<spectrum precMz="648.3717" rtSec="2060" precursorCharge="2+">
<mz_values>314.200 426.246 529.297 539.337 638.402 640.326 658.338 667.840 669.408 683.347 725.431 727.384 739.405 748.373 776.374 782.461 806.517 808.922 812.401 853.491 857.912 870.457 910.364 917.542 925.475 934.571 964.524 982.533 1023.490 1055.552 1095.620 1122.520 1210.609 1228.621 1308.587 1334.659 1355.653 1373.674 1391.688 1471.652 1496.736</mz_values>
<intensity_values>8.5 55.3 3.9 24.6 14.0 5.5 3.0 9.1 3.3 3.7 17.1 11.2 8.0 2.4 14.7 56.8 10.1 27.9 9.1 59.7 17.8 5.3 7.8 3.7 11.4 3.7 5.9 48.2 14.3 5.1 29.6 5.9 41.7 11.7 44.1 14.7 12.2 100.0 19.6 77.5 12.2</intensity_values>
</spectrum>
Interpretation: SILEAGSVLPPGR, probability 0.99
PTMs: none
Precursor mass error: +3.4 ppm
Matched intensity: 39%
Bond coverage: 8 of 12
Residues the ladder does not order: S1-I2, P10-R13
Marked peaks:
426.246 y4
539.337 y5
638.402 y6
640.326 b7-H2O
658.338 b7
725.431 y7
739.405 b8-H2O
782.461 y8
853.491 y9
964.524 y10-H2O
982.533 y10
1095.620 y11

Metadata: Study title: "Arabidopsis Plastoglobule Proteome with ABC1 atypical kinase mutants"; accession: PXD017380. Material from Arabidopsis thaliana was analysed. Conditions of this sample: strain: Col-0; time: 2.5 weeks growth; medium: soil, 16 hour photoperiod. enzyme=trypsin. Instrument: Q Exactive.